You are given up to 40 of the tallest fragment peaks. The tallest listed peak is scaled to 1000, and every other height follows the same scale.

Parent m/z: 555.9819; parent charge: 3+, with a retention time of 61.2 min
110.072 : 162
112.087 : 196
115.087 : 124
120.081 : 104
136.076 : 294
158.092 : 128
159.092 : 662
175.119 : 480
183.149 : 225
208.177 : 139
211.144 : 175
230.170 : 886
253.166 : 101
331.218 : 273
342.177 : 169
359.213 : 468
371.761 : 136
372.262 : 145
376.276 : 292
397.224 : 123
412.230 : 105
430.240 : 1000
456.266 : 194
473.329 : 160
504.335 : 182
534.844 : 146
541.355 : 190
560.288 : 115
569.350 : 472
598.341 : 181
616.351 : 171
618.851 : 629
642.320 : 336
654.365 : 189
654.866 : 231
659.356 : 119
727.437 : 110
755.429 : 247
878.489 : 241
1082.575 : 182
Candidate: (+229.16)-EPLWIRPDAPSR
Posterior probability: 0.99
Other possibilities: none close
Calculated mass: 1664.9201 Da
Mass error: +2.2 ppm
Bond coverage: 8 of 11
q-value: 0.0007
From protein: Cystathionine beta-synthase (CBS, P35520)
Position in protein: 40-51
Organism: Homo sapiens
Observed mass: 1664.924 Da
Explained peaks:
110.072 : 162 unknown
112.087 : 196 immonium R-NH3
115.087 : 124 unknown
120.081 : 104 unknown
136.076 : 294 unknown
158.092 : 128 y1-NH3
159.092 : 662 immonium W
175.119 : 480 y1
183.149 : 225 PL-CO internal
208.177 : 139 unknown
211.144 : 175 PL internal
230.170 : 886 cleaved tag
253.166 : 101 unknown
331.218 : 273 a1
342.177 : 169 y3-NH3
359.213 : 468 b1
371.761 : 136 unknown
372.262 : 145 unknown
376.276 : 292 unknown
397.224 : 123 PLW internal
412.230 : 105 y4-H2O
430.240 : 1000 y4
456.266 : 194 b2
473.329 : 160 unknown
504.335 : 182 unknown
534.844 : 146 unknown
541.355 : 190 a3
560.288 : 115 unknown
569.350 : 472 b3
598.341 : 181 unknown
616.351 : 171 unknown
618.851 : 629 b8++
642.320 : 336 y6
654.365 : 189 b9++
654.866 : 231 b9++ M+1
659.356 : 119 unknown
727.437 : 110 a4
755.429 : 247 b4
878.489 : 241 unknown
1082.575 : 182 unknown

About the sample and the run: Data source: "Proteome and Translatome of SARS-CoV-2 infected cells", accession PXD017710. Taxonomy: Homo sapiens. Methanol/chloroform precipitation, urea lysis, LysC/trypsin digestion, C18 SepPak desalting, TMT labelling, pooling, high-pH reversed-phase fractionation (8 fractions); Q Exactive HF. Conditions of this sample: run type: fraction series; material: cells; fraction: 5. Digestion of the proteins employed trypsin. Instrument: Q Exactive HF, HCD.